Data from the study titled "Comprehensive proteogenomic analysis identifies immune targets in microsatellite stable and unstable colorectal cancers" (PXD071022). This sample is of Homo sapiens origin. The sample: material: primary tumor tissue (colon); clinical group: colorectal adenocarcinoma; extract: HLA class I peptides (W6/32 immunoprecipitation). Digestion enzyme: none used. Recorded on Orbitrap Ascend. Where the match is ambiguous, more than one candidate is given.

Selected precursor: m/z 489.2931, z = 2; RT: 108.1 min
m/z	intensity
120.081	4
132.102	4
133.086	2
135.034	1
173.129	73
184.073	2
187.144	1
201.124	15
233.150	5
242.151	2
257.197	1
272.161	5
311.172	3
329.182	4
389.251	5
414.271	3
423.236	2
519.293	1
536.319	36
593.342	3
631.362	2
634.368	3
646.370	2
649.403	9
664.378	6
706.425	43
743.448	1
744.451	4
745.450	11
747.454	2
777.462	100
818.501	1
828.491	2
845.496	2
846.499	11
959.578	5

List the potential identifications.
SLAGIFTRL
How sure: 0.98

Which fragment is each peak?
immonium F	120.081
y1	132.102
a2	173.129
b2	201.124
LAG internal	242.151
b3	272.161
b4-H2O	311.172
b4	329.182
y3	389.251
y4-NH3	519.293
y4	536.319
y5	649.403
y6	706.425
y7	777.462

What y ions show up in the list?
y1, y3, y4, y5, y6 and y7.

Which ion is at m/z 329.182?
m/z 329.182 = b4; the first 4 residues (SLAG), charge 1+.

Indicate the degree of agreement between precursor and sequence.
From the calculated m/z, 489.2926, an error of +1.1 ppm follows.